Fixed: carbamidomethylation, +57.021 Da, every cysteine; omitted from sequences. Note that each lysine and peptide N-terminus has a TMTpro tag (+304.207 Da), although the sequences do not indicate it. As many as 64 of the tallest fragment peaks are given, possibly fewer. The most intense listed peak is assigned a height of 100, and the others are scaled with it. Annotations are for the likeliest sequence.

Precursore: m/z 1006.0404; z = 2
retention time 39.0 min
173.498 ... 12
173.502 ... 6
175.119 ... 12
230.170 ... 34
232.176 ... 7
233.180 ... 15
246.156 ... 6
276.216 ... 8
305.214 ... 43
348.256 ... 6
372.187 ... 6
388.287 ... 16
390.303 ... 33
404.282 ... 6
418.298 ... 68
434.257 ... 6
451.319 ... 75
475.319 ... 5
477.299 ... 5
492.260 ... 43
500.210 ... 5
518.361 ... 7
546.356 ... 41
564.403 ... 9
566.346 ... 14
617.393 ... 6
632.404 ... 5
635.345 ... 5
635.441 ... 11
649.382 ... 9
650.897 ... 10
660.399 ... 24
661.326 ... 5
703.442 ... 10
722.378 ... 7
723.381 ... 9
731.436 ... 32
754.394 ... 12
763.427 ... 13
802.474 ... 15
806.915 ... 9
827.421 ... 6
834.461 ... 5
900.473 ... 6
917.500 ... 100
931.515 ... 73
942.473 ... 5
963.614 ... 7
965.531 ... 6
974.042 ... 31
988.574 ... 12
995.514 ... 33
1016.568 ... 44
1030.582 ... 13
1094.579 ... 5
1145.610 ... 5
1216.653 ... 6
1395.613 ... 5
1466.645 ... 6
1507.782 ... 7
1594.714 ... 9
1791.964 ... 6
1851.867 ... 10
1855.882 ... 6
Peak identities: 451.319 [y1] | 566.346 [y2] | 827.421 [y4] | 995.514 [y6] | 1094.579 [y7] | 418.298 [b1] | 546.356 [b2] | 660.399 [b3] | 731.436 [b4] | 802.474 [b5] | 917.500 [b6] | 1016.568 [b7] | 649.382 [y3-CH4SO] | 763.427 [y4-CH4SO] | 834.461 [y5-CH4SO] | 931.515 [y6-CH4SO] | 1030.582 [y7-CH4SO] | 1145.610 [y8-CH4SO] | 1216.653 [y9-CH4SO] | 900.473 [b6-NH3] | 390.303 [a1] | 518.361 [a2] | 632.404 [a3] | 703.442 [a4] | 988.574 [a7] | 974.042 [parent-CH4SO²⁺] | 305.214 [cleaved tag]
Peptide: LQNAADVPANM[+15.9949]DK
Confidence: 99%
Explained intensity: 68%; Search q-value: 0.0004; Observed mass: 2010.066 Da; Residues whose order the peaks leave open: P8-A9, N10-M11

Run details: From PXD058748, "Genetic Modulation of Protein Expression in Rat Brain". Sample source (organism): Rattus norvegicus. Conditions of this sample: material: whole brain. Digestion enzyme: trypsin. Spectra from Orbitrap Fusion, fragmentation method HCD.